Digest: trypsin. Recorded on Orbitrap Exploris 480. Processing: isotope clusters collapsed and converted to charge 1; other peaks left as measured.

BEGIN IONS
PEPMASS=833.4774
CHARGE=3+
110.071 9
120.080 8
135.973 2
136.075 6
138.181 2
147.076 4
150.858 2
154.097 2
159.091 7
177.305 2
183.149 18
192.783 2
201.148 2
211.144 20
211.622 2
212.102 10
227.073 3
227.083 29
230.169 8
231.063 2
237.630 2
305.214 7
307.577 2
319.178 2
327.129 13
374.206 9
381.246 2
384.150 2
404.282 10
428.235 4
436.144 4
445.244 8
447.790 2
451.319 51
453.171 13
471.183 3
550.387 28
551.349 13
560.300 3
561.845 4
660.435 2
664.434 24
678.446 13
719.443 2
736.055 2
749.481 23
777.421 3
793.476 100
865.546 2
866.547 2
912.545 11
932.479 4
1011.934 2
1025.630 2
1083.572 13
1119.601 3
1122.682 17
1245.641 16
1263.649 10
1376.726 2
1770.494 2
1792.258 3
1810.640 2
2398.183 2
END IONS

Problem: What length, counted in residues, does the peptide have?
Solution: Residues: 17.

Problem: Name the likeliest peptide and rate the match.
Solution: [TMTpro]-VFLEPNDGSLPLYAQVK[TMTpro]
Estimated probability: 99%

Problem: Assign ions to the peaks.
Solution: 120.080 -> imm(F), 136.075 -> imm(Y), 183.149 -> LP-CO internal, 211.144 -> LP internal, 212.102 -> PN internal, 305.214 -> tag ion, 327.129 -> PND internal, 374.206 -> PLY internal, 384.150 -> PNDG internal, 404.282 -> b1, 445.244 -> PLYA internal, 451.319 -> y1, 471.183 -> PNDGS internal, 550.387 -> y2, 551.349 -> b2, 561.845 -> y7++, 660.435 -> y3-H2O, 664.434 -> b3, 678.446 -> y3, 749.481 -> y4, 793.476 -> b4, 912.545 -> y5, 1025.630 -> y6, 1119.601 -> b7, 1122.682 -> y7, 1245.641 -> b9-H2O, 1263.649 -> b9, 1376.726 -> b10

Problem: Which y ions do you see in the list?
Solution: y1, y2, y3, y4, y5, y6 and y7.